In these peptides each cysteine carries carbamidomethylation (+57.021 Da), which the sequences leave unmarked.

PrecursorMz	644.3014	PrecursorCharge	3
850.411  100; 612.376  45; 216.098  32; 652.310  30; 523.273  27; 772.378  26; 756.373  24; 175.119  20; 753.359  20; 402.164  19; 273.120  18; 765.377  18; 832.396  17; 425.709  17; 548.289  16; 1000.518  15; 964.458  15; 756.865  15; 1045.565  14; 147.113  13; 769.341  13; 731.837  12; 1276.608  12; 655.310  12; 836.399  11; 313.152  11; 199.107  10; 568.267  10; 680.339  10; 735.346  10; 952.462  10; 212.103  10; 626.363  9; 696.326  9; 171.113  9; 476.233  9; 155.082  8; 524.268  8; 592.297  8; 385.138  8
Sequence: SQGEPGVGGPTNPTESFNR
Conf.: high
Modifications: none
Molecular formula: C80H123N25O31
Calculated monoisotopic mass: 1929.8817 Da
Precursor error: +0.4 ppm
Backbone bonds with an ion: 11 of 18
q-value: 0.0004
Order not fixed by the main ion series: S1-Q2, P5-V7, P10-T11, S16-N18
Peak annotations: 155.082 (int PG), 171.113 (int PT-CO), 175.119 (y1), 199.107 (int PT), 212.103 (int NP), 216.098 (b2), 273.120 (b3), 313.152 (int PTN), 385.138 (b4-NH3), 402.164 (b4), 425.709 (y7++), 523.273 (y4), 652.310 (y5), 655.310 (b7), 735.346 (y6-H2O), 753.359 (y6), 756.373 (y15-H2O++), 756.865 (y15-NH3++), 765.377 (y15++), 769.341 (b9), 832.396 (y7-H2O), 850.411 (y7), 964.458 (y8), 1276.608 (y12)

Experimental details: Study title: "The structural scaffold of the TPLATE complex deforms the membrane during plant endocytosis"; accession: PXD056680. The sample material stems from Arabidopsis thaliana. Cleavage enzyme: trypsin.